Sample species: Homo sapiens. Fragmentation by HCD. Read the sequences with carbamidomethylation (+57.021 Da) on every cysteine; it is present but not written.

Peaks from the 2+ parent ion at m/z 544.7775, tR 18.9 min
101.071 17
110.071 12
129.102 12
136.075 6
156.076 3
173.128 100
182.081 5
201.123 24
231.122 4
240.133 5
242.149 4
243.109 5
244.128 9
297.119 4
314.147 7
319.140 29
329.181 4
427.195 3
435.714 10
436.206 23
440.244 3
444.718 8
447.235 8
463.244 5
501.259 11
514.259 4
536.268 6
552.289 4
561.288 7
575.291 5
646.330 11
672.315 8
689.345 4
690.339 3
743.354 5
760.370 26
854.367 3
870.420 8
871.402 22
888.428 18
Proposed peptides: {"SLQNAQKHY": "99%"}
Modified residues: none
Formula: C47H73N15O15
Monoisotopic mass: 1087.5411 Da
Precursor error: -0.6 ppm
Bond coverage: 8 of 8
Protein match: Structural maintenance of chromosomes protein 1A (SMC1A, Q14683)
Residues: 318-326
Order not fixed by the main ion series: none
Explained peaks: 101.071 [imm. Q], 110.071 [imm. H], 136.075 [imm. Y], 173.128 [a2], 182.081 [y1], 201.123 [b2], 242.149 [int LQ], 243.109 [int QN], 314.147 [int QNA], 319.140 [y2], 329.181 [b3], 436.206 [y7-NH3++], 444.718 [y7++], 447.235 [y3], 501.259 [y8++], 514.259 [b5], 536.268 [precursor-NH3++], 575.291 [y4], 646.330 [y5], 743.354 [y6-NH3], 760.370 [y6], 871.402 [y7-NH3], 888.428 [y7]